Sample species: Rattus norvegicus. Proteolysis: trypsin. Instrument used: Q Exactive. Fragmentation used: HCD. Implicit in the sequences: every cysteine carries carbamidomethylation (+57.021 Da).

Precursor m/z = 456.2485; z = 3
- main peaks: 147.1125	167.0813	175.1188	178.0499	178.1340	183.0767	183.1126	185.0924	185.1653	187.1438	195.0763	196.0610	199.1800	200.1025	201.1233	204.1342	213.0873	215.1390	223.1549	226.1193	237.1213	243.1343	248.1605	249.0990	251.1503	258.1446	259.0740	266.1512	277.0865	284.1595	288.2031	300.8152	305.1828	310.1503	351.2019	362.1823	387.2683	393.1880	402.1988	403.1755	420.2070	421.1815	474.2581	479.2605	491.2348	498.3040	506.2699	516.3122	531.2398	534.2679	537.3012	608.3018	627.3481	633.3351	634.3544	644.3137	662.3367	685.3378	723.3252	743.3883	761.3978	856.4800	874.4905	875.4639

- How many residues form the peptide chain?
  11 residues.

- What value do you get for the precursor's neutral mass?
  M = (m/z − 1.00728) × 3 = 1365.724 Da.

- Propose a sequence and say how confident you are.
  HIEVEDKEVLR, probability 99%

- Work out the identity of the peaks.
  a2 (223.1549), y4 (516.3122), b2 (251.1503), y1 (175.1188), y3 (387.2683), b3-H2O (362.1823), b4 (479.2605), b6 (723.3252), b5 (608.3018), y4-H2O (498.3040), y2 (288.2031)

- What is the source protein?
  Poly [ADP-ribose] polymerase (Parp14, F1LZ05), residues 593 to 603.

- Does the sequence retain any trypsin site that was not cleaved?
  After K7; 1 in total.